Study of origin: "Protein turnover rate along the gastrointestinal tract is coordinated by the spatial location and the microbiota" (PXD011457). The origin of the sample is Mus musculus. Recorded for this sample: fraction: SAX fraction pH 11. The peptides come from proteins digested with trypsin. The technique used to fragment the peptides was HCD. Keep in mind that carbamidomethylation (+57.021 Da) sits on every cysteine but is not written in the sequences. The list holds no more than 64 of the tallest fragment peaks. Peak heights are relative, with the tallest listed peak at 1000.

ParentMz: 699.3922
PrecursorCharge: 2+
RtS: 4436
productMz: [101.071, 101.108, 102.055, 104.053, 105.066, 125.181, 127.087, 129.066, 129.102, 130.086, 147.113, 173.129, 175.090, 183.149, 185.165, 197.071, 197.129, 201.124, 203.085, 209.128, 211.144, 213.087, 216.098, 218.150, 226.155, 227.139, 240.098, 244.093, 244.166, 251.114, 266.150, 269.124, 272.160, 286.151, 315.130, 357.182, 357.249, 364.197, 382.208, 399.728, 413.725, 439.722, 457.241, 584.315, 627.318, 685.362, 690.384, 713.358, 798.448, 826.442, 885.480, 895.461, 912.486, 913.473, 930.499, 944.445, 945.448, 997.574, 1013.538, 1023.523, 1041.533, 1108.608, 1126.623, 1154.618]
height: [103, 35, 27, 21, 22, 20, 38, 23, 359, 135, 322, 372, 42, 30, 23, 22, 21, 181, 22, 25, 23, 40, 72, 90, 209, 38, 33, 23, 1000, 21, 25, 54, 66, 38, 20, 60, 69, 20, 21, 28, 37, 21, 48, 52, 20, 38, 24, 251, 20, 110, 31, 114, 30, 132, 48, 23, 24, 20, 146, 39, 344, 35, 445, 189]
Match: ERLANELSQLPK - high
PTMs: none
Mass error: +1.7 ppm
Intensity explained: 86%
Cleavages seen: 8 of 11
Order taken from the database: E1-R2, L3-N5
Peaks accounted for: y1 147.113; y2 244.166; y3 357.249; b2 286.151; b5 584.315; b6 713.358; b6^2 357.182; b7 826.442; b7^2 413.725; b8 913.473; b8^2 457.241; b9 1041.533; b10 1154.618; y1-H2O 129.102; y1-NH3 130.086; y2-H2O 226.155; y2-NH3 227.139; b2-NH3 269.124; b3-NH3 382.208; b8-H2O 895.461; b9-H2O 1023.523; a1 102.055; a6 685.362; a7 798.448; a8 885.480; a9 1013.538; a10 1126.623; precursor-H2O^2 690.384; internal LS-CO 173.129; internal LP-CO 183.149; internal LS 201.124; internal LP 211.144; internal SQ 216.098; internal NE 244.093; internal ANE 315.130; immonium Q 101.071; immonium K 101.108